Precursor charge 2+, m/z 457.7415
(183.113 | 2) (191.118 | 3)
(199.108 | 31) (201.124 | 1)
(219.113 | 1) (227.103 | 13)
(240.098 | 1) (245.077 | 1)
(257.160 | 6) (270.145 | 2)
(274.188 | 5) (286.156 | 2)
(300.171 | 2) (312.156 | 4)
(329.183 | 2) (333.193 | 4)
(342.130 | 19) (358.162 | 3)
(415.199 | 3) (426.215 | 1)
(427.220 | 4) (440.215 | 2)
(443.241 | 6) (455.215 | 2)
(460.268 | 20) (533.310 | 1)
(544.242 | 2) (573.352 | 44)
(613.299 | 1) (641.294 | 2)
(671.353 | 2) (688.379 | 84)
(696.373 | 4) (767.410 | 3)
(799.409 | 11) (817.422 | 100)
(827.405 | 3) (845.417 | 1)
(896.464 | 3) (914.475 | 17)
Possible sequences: {"PEDIWVR": "99%"}
PTMs: none; Theoretical neutral mass: 913.4658 Da; Precursor mass error: +2.9 ppm; Explained intensity: 91%; Observed mass: 913.468 Da; Order taken from the database: V6-R7
Labelled peaks: 199.108 is a2, 227.103 is b2, 245.077 is int(ED), 257.160 is y2-NH3, 274.188 is y2, 286.156 is int(WV), 300.171 is int(IW), 342.130 is b3, 358.162 is int(EDI), 415.199 is int(DIW), 427.220 is a4, 443.241 is y3-NH3, 455.215 is b4, 460.268 is y3, 544.242 is int(EDIW), 573.352 is y4, 613.299 is a5, 641.294 is b5, 671.353 is y5-NH3, 688.379 is y5, 799.409 is y6-H2O, 817.422 is y6, 914.475 is parent

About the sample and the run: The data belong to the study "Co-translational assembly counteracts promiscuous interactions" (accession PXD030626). Sample from Saccharomyces cerevisiae. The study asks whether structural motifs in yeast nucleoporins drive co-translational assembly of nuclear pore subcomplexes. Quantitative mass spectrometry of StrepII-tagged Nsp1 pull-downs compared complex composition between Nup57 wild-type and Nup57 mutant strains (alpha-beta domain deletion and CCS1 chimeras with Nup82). Sample details: material: affinity pull-down eluate. Peptides were produced with trypsin as the protease. The experiment used Orbitrap Fusion Lumos as its mass spectrometer. These are deconvoluted peaks, so an ion of higher charge, the precursor included, can appear at its 1+ m/z.